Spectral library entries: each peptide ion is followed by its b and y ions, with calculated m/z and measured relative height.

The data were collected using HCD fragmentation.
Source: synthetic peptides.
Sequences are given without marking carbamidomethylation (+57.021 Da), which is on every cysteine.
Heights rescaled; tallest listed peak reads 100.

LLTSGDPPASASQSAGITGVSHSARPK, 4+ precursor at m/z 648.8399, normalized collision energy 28
147.113 2 y1
227.175 81 b2
244.166 6 y2
328.223 8 b3
391.717 6 y7^2+
400.267 2 y3
469.762 8 y9^2+
520.286 23 y10^2+
558.336 8 y5
576.828 6 y11^2+
587.304 29 b6
605.339 54 y12^2+
637.001 6 y20^3+
640.857 52 y13^2+
669.352 94 y21^3+
684.373 100 y14^2+
695.395 8 y6
748.402 35 y15^2+
755.712 15 y24^3+
781.409 2 b8
782.427 19 y7
783.731 21 b25^3+
789.395 4 y25^3+
791.918 54 y16^2+
827.437 33 y17^2+
852.446 15 b9
870.953 21 y18^2+
906.472 13 y19^2+
938.517 8 y9
939.478 13 b10
954.998 19 y20^2+
1003.524 13 y21^2+
1010.515 8 b11
1039.564 13 y10
1089.549 6 y23^2+
1097.547 2 b12
1209.670 4 y12

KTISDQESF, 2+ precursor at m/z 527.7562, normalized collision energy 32
166.086 100 y1
230.150 5 b2
253.118 63 y2
337.179 3 b6^2+
343.234 15 b3
382.161 2 y3
401.701 3 b7^2+
430.266 7 b4
445.217 3 b8^2+
510.219 2 y4
545.293 22 b5
673.352 27 b6
802.394 49 b7
889.426 25 b8

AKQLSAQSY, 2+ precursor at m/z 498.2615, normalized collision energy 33
182.081 100 y1
200.139 21 b2
269.113 76 y2
300.179 1 b6^2+
328.198 21 b3
364.208 3 b7^2+
397.172 6 y3
407.725 2 b8^2+
441.282 25 b4
528.314 16 b5
555.241 1 y5
599.351 15 b6
668.325 2 y6
727.410 18 b7
814.442 7 b8

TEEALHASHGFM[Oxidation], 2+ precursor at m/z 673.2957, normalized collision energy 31
166.053 100 y1
231.098 83 b2
313.122 21 y2
360.140 47 b3
370.143 17 y3
401.669 15 y7^2+
431.177 54 b4
458.211 9 y8^2+
488.728 12 b9^2+
493.729 16 y9^2+
507.202 22 y4
517.239 61 b10^2+
544.261 10 b5
558.251 32 y10^2+
590.773 28 b11^2+
594.234 30 y5
622.772 15 y11^2+
665.271 47 y6
681.320 24 b6
752.357 14 b7
802.330 72 y7
839.389 15 b8
915.414 30 y8
976.448 19 b9
986.451 20 y9
1033.470 21 b10
1115.494 21 y10
1180.538 16 b11

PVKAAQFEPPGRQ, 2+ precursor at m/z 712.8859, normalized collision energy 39
147.076 9 y1
197.128 14 b2
303.178 2 y2
325.223 8 b3
360.199 3 y3
396.261 13 b4
457.252 8 y4
467.298 4 b5
554.305 100 y5
595.356 2 b6
614.825 3 y11^2+
683.347 8 y6
830.416 17 y7
958.474 10 y8
1029.511 19 y9
1100.548 23 y10
1228.643 7 y11
1327.712 1 y12